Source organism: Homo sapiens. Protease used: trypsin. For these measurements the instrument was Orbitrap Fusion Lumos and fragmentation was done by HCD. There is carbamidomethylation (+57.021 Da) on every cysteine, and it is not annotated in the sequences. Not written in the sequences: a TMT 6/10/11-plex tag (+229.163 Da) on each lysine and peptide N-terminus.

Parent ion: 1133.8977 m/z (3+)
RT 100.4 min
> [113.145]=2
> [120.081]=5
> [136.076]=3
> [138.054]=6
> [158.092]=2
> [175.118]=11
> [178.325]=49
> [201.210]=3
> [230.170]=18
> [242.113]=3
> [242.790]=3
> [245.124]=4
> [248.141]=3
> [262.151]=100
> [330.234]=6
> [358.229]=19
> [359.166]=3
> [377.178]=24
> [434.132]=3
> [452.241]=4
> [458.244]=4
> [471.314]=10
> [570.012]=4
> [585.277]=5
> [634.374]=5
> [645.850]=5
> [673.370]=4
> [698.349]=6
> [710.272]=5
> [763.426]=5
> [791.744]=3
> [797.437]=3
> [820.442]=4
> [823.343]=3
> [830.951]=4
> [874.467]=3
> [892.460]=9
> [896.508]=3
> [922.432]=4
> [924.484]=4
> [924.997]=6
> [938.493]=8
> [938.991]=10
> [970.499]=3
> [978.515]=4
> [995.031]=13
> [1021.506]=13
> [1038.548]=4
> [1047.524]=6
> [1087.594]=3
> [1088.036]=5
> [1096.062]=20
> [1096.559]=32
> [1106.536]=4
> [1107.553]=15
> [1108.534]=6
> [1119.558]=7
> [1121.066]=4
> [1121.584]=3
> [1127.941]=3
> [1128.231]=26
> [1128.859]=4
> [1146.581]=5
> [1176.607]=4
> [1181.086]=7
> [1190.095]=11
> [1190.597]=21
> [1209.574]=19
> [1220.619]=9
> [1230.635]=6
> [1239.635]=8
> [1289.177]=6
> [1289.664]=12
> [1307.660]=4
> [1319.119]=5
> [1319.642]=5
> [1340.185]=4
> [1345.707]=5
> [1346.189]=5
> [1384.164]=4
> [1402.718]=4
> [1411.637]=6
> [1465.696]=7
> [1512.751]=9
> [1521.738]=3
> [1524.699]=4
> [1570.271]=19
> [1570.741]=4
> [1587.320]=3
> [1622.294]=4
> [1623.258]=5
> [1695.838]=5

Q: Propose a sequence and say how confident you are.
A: QLYEEEIRELQSQISDTSVVLSMDN[Deamidated]SR
Est. probability: 99%

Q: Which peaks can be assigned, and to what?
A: immonium Y (136.076), y1-NH3+ (158.092), y1+ (175.118), cleaved tag (230.170), y2-NH3+ (245.124), y2+ (262.151), a1+ (330.234), b1+ (358.229), y3-H2O+ (359.166), y3+ (377.178), b2+ (471.314), b3+ (634.374), b8++ (645.850), y6+ (710.272), b4+ (763.426), b11++ (830.951), b12++ (874.467), b5+ (892.460), y8+ (922.432), b13++ (938.493), b13++ 13C (938.991), b14++ (995.031), b6+ (1021.506), b15++ (1038.548), b16++ (1096.062), b16++ 13C (1096.559), y10+ (1108.534), parent-NH3+++ (1128.231), b17++ (1146.581), b18-H2O++ (1181.086), b18++ (1190.095), b18++ 13C (1190.597), y11+ (1209.574), b19-H2O++ (1230.635), b19++ (1239.635), b20++ (1289.177), y23++ (1319.119), b21++ (1345.707), b9-NH3+ (1402.718), y13+ (1411.637), y26-H2O++ (1512.751), y26++ (1521.738)

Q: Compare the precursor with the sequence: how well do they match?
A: The error is 0.0 ppm, given a calculated m/z of 1133.8978.

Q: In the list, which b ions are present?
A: b1, b2, b3, b4, b5, b6, b8, b11, b12, b13, b14, b15, b16, b17, b18, b19, b20 and b21.